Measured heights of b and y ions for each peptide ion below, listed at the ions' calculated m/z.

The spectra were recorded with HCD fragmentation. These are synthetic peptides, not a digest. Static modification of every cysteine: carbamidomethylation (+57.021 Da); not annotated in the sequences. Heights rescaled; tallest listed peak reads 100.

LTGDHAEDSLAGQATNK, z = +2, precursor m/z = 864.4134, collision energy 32
147.113[39] "y1";215.139[16] "b2";261.156[92] "y2"
362.203[86] "y3";433.241[78] "y4";520.238[11] "b10++"
524.246[75] "b5";555.757[20] "b11++";561.299[11] "y5"
584.267[14] "b12++";595.283[73] "b6";618.321[76] "y6"
648.297[14] "b13++";671.323[99] "y13++";683.815[22] "b14++"
689.358[55] "y7";724.326[53] "b7";728.837[19] "y14++"
757.348[63] "y15++";802.442[15] "y8";807.871[60] "y16++"
839.353[75] "b8";889.474[66] "y9";926.385[70] "b9"
1004.501[46] "y10";1039.469[75] "b10";1110.506[94] "b11"
1133.543[79] "y11";1167.528[45] "b12";1204.580[100] "y12"
1295.586[55] "b13";1341.639[21] "y13";1366.623[35] "b14"
1467.671[12] "b15";1513.688[18] "y15";1581.714[10] "b16"

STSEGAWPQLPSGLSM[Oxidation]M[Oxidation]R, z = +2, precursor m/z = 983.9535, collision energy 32
175.119[2] "y1";189.087[3] "b2";322.154[1] "y2"
405.162[1] "b4";462.183[3] "b5";512.252[2] "y9++"
533.220[13] "b6";556.222[5] "y4";624.807[16] "y11++"
669.306[2] "y5";717.847[14] "y12++";719.299[17] "b7"
726.327[4] "y6";813.359[3] "y7";816.352[2] "b8"
846.398[60] "y15++";910.412[76] "y8";944.411[2] "b9"
1023.496[13] "y9";1057.495[5] "b10";1151.555[6] "y10"
1248.608[100] "y11";1434.687[8] "y12";1498.717[1] "b15"
1505.724[1] "y13";1562.745[1] "y14"

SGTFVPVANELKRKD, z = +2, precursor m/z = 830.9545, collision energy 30
246.108[12] "b3";393.177[21] "b4";418.241[5] "y3"
487.275[3] "y8++";492.245[15] "b5";585.336[43] "y10++"
634.870[8] "y11++";659.420[2] "y5";758.928[3] "y13++"
764.436[3] "b14++";902.505[4] "y7";973.543[7] "y8"
1169.664[100] "y10";1268.732[4] "y11"